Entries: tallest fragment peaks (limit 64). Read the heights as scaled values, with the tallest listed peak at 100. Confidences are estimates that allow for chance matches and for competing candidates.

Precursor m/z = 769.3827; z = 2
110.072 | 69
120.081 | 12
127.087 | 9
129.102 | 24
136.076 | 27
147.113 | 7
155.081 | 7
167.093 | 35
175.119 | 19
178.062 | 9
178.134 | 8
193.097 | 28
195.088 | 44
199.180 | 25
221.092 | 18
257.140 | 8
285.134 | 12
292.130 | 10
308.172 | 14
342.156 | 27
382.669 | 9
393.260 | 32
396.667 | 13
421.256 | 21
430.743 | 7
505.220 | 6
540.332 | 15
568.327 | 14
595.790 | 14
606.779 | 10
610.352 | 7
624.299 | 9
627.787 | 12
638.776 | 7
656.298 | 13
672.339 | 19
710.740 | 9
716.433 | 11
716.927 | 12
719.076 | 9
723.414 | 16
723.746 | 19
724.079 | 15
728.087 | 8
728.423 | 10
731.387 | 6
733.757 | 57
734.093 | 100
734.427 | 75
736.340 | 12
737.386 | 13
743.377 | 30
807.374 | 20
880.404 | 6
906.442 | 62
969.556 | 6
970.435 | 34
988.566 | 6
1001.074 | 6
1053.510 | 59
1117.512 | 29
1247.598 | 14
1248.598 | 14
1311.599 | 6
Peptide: IIGHFYASQM[Oxidation]AQR, firm, 99%
Mods: oxidation on M10; Monoisotopic mass: 1536.7507 Da; Backbone bonds with an ion: 7 of 12; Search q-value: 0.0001; Protein match: Insulin-like growth factor 2 mRNA-binding protein 1 (IGF2BP1, Q9NZI8); Protein positions: 539-551; Species: Homo sapiens; Observed mass: 1536.751 Da; Residues whose order the peaks leave open: S8-Q12
Labelled peaks:
* 110.07 = imm(H)
* 120.08 = imm(F)
* 136.08 = imm(Y)
* 175.12 = y1
* 199.18 = a2
* 308.17 = int. IGH
* 342.16 = int. GHF
* 393.26 = a4
* 421.26 = b4
* 505.22 = int. GHFY
* 540.33 = a5
* 568.33 = b5
* 595.79 = y10-CH4SO++
* 624.30 = y11-CH4SO++
* 627.79 = y10++
* 656.30 = y11++
* 672.34 = y6-CH4SO
* 731.39 = b6
* 736.34 = y6
* 737.39 = precursor-CH4SO++
* 743.38 = y7-CH4SO
* 807.37 = y7
* 906.44 = y8-CH4SO
* 970.44 = y8
* 1053.51 = y9-CH4SO
* 1117.51 = y9
* 1247.60 = y11-CH4SO
* 1248.60 = y11-CH4SO iso1
* 1311.60 = y11

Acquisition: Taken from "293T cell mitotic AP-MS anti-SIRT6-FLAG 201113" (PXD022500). The sample analysed here came from Homo sapiens. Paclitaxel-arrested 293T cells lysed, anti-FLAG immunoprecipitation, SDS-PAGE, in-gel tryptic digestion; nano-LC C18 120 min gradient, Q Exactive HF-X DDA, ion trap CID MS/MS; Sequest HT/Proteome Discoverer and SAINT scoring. Sample details: strain: HEK293T; material: cells; treatment: paclitaxel (mitotic arrest); time: mitosis; medium: DMEM with 10% fetal bovine serum; extract: anti-FLAG immunoprecipitation, in-gel digest. The peptides result from digestion with trypsin. Fragmentation was carried out by HCD.